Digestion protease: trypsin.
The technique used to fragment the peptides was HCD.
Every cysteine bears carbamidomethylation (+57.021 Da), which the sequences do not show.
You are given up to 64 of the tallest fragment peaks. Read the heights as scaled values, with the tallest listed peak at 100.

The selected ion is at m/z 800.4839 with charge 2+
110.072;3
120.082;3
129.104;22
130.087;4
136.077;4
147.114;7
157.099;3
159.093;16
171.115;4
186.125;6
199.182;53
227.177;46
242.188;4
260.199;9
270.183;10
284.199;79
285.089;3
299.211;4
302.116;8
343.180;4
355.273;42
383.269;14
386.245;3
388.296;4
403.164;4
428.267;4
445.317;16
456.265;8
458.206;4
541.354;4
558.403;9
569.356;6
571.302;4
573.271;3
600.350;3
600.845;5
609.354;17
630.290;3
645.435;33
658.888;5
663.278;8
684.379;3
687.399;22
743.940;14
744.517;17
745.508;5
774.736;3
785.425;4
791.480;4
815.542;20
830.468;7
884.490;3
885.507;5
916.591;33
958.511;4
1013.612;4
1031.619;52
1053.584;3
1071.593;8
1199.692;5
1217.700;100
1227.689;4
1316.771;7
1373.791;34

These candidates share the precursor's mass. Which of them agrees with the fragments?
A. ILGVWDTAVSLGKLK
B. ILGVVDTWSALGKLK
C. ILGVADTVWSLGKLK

Option A, ILGVWDTAVSLGKLK.

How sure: 99%
Ions assigned: 129.104 = y1-H2O, 130.087 = y1-NH3, 147.114 = y1, 157.099 = int(GV), 159.093 = imm. W, 171.115 = int(LG), 186.125 = int(GK), 199.182 = a2, 227.177 = b2, 242.188 = y2-H2O, 260.199 = y2, 270.183 = int(LGV), 284.199 = b3, 299.211 = int(LGK), 302.116 = int(WD), 343.180 = int(GVW), 355.273 = a4, 383.269 = b4, 386.245 = int(SLGK), 388.296 = y3, 403.164 = int(WDT), 445.317 = y4, 456.265 = int(LGVW), 458.206 = int(GVWD), 558.403 = y5, 600.350 = y11-H2O++, 600.845 = y11-NH3++, 609.354 = y11++, 645.435 = y6, 658.888 = y12++, 684.379 = b6, 687.399 = y13++, 743.940 = y14++, 785.425 = b7, 791.480 = precursor-H2O++, 815.542 = y8, 916.591 = y9, 1013.612 = y10-H2O, 1031.619 = y10, 1199.692 = y11-H2O, 1217.700 = y11, 1316.771 = y12, 1373.791 = y13